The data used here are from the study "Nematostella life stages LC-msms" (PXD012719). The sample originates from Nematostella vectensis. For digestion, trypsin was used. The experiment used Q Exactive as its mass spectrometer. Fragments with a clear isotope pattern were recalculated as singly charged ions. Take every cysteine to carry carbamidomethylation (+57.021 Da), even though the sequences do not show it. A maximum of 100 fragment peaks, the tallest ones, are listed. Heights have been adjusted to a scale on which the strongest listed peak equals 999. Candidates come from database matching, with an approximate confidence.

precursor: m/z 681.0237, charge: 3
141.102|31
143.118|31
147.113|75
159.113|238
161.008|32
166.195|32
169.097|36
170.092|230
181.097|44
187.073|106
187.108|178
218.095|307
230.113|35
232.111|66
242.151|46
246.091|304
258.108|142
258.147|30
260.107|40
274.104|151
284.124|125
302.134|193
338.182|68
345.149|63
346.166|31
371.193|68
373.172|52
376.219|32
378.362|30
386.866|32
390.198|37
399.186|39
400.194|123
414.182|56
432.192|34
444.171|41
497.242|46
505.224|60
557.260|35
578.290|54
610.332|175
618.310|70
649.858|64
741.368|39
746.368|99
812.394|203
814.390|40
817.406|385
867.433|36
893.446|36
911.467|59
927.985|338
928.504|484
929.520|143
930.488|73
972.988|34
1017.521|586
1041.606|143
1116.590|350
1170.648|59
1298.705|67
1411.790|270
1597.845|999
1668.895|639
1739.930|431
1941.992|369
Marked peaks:
147.113 y1
376.219 y3
1041.606 y9
1170.648 y10
1298.705 y11
649.858 y11++
1411.790 y12
1597.845 y14
1668.895 y15
1739.930 y16
927.985 y17++
1941.992 y18
187.108 b2
302.134 b3
373.172 b4
258.147 y2-NH3
169.097 b2-H2O
284.124 b3-H2O
159.113 a2
187.073 int. DA
230.113 int. TQ
242.151 int. IQ
258.108 int. QE
274.104 int. SDA
371.193 int. EIQ
Best candidate: VSDAAGEIQEIGERPLTQK, probability 99%
PTMs: none
Elemental formula: C86H145N25O32
Error: +0.3 ppm
Share of listed intensity explained: 51%
Organism: Nematostella vectensis
Precursor neutral mass: 2040.049 Da
Stretches of unproven order: G6-E7, I11-L16, T17-Q18